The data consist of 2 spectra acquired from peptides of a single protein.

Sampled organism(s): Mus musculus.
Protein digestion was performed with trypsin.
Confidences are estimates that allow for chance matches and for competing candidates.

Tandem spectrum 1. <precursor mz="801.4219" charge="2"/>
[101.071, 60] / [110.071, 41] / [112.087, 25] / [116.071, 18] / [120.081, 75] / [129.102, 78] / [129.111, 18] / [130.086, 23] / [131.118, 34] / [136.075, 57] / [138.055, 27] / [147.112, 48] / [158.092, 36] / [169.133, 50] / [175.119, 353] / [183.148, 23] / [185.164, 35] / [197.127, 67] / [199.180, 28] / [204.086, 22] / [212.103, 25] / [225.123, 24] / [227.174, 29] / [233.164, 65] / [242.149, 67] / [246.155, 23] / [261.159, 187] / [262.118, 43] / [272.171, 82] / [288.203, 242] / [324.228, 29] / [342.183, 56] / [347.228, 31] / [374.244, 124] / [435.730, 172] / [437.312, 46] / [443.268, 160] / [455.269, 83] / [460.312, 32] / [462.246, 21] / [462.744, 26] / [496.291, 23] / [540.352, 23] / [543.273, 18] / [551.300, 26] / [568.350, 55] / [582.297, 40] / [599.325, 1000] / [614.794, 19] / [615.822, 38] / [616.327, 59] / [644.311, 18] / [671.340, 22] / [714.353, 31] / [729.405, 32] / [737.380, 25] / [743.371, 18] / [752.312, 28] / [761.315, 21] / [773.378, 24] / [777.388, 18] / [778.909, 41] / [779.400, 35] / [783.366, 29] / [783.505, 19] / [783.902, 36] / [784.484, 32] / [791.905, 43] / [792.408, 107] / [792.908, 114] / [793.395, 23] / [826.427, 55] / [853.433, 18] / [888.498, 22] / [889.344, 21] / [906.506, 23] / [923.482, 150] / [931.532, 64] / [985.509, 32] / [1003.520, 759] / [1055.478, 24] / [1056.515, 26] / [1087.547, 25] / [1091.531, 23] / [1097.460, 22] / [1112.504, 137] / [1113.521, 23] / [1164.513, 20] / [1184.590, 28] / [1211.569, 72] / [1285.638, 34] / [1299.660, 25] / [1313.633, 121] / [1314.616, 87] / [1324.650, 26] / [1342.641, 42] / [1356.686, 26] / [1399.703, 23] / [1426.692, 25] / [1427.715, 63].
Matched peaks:
* 101.071 = Q immonium
* 112.087 = R-NH3 immonium
* 120.081 = F immonium
* 129.111 = R immonium
* 158.092 = y1-NH3
* 175.119 = y1
* 233.164 = a2
* 246.155 = y2
* 261.159 = b2
* 374.244 = b3
* 435.730 = y7++
* 582.297 = y5-NH3
* 599.325 = y5
* 671.340 = y12++
* 714.353 = y6
* 792.408 = precursor-H2O++
* 792.908 = precursor-NH3++
* 853.433 = y7-NH3
* 888.498 = b8
* 985.509 = b9-H2O
* 1003.520 = b9
* 1055.478 = y9-NH3
* 1112.504 = y10-NH3
* 1211.569 = y11-NH3
* 1324.650 = y12-NH3
* 1356.686 = b12
* 1427.715 = b13
Top candidate: LFLVGSDRDPQQAR 0.99

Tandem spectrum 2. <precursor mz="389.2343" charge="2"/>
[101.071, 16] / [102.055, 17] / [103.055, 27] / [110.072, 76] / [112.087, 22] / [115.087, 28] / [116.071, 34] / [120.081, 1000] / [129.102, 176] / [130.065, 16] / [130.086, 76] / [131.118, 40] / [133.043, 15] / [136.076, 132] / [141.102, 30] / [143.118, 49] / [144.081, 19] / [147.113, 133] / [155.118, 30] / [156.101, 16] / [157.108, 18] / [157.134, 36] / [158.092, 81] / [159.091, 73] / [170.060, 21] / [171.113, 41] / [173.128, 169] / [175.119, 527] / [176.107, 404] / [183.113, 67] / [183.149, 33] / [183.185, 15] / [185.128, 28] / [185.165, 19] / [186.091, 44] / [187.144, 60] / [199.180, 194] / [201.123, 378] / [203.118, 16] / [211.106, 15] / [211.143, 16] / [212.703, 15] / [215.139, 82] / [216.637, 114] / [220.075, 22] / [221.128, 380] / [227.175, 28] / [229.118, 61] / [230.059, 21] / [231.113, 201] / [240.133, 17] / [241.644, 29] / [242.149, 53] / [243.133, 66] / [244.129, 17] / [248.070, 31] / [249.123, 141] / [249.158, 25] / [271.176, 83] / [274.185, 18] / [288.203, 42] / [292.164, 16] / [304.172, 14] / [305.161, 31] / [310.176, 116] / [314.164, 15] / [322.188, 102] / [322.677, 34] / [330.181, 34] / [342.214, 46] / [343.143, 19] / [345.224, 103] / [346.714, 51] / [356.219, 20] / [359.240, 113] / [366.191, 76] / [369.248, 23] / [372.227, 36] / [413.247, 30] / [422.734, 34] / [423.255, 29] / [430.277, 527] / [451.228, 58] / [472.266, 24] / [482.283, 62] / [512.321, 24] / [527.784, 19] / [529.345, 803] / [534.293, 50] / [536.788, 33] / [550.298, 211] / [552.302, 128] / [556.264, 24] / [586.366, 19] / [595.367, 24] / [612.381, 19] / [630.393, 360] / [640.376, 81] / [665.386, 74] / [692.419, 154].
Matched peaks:
* 112.087 = R-NH3 immonium
* 120.081 = F immonium
* 143.118 = int. VA-CO
* 157.108 = y1-H2O
* 157.134 = int. AL-CO
* 158.092 = y1-NH3
* 171.113 = int. VA
* 173.128 = int. TV-CO
* 175.119 = y1
* 183.113 = int. TV-H2O
* 185.128 = int. AL
* 201.123 = int. TV
* 221.128 = a2
* 231.113 = b2-H2O
* 242.149 = int. VAA
* 249.123 = b2
* 271.176 = y2-NH3
* 288.203 = y2
* 330.181 = b3-H2O
* 342.214 = y3-NH3
* 359.240 = y3
* 413.247 = y4-NH3
* 430.277 = y4
* 512.321 = y5-NH3
* 529.345 = y5
* 612.381 = y6-H2O
* 630.393 = y6
Top candidate: FTVAALR 0.99

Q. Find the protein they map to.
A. N-acetyllactosaminide beta-1,3-N-acetylglucosaminyltransferase 3 (B3gnt3, Q5JCS9).

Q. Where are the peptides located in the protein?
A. LFLVGSDRDPQQAR (144-157), FTVAALR (278-284).

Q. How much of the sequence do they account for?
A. Together they cover 21 out of 372 residues (6%).